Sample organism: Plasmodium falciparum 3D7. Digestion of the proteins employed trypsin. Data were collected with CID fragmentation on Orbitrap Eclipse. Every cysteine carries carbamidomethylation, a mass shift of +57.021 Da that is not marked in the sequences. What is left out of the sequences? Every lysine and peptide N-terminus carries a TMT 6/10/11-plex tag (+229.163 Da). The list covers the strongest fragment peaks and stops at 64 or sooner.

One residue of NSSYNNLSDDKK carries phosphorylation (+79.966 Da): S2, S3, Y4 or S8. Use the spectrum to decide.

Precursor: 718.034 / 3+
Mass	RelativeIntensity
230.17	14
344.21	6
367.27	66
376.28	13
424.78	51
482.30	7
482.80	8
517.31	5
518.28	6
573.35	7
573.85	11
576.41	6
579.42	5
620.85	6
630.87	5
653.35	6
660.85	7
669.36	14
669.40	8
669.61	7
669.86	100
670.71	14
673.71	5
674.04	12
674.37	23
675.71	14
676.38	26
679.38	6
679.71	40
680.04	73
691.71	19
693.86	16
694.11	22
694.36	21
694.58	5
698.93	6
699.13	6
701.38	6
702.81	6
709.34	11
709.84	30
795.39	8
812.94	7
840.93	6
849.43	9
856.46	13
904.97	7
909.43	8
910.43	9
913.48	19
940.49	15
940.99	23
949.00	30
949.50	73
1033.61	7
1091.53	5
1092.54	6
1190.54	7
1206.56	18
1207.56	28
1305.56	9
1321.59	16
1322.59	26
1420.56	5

Checked against b5 at 795.39 and b6 at 909.43: S8 fits, no fit for Y4. Compatible with b3 at 518.28, b5 at 795.39 and b6 at 909.43: S8. Not compatible: S3. A modification at S8 accounts for b3 at 518.28, b5 at 795.39 and b6 at 909.43, whereas one at S2 does not. The modification resides on S8; written in full, NSSYNNLS[+79.9663]DDKK.

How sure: 99%
Fragment matches: 230.17 cleaved tag | 344.21 b1 | 367.27 y2 2+ | 376.28 y1 | 424.78 y3 2+ | 482.30 y4 2+ | 482.80 y4 2+ 13C | 518.28 b3 | 573.35 y6-H3PO4 2+ | 795.39 b5 | 909.43 b6 | 910.43 b6 13C | 1091.53 b8-H3PO4 | 1092.54 b8-H3PO4 13C | 1206.56 b9-H3PO4 | 1321.59 b10-H3PO4 | 1322.59 b10-H3PO4 13C